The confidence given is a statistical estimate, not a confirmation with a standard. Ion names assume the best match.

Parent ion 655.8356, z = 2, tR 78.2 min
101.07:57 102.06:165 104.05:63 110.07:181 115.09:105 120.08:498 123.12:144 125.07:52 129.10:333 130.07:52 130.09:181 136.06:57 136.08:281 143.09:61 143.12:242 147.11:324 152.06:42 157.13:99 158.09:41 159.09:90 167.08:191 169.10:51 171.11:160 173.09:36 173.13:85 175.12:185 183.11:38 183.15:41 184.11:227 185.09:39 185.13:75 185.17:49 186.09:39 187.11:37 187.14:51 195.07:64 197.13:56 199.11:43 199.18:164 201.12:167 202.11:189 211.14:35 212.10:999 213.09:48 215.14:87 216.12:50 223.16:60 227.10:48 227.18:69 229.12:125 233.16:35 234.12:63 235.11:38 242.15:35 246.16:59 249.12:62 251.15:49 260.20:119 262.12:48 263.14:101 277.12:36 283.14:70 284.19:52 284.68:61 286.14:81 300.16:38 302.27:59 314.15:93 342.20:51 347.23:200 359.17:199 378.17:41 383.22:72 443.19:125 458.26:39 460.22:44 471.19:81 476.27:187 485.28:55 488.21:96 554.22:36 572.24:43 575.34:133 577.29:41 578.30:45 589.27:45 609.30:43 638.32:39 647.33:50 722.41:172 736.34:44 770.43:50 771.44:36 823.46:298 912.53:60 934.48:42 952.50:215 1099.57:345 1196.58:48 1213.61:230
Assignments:
102.06 → imm. E
120.08 → imm. F
129.10 → y1-H2O
130.09 → y1-NH3
147.11 → y1
173.13 → internal SL-CO
183.11 → internal SL-H2O
184.11 → a2
195.07 → b2-NH3
201.12 → internal SL
212.10 → b2
229.12 → internal VE
234.12 → internal NF-CO
249.12 → internal TF
260.20 → y2
262.12 → internal NF
277.12 → internal FE
347.23 → y3
359.17 → b3
378.17 → internal FET
458.26 → y4-H2O
460.22 → a4
471.19 → b4-NH3
476.27 → y4
488.21 → b4
572.24 → b5-NH3
575.34 → y5
647.33 → parent-NH3^2+
722.41 → y6
736.34 → b6
823.46 → y7
952.50 → y8
1099.57 → y9
1196.58 → y10-NH3
1213.61 → y10
ID: PNFETFVESLK (confident, 99%)
PTMs: none | Molecular formula: C61H91N13O19 | Calculated monoisotopic mass: 1309.6554 Da | Bond coverage: 10 of 10 | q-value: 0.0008 | Species: Ectocarpus siliculosus | Observed mass: 1309.657 Da | Residues whose order the peaks leave open: none

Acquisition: Species of origin: Ectocarpus siliculosus. The sample: strain: Ec32; material: histones from isolated nuclei; extract: acid-extracted histones, SDS-PAGE gel band, protease digest. The digestion used trypsin. How were the spectra acquired? On Q Exactive HF-X, using HCD.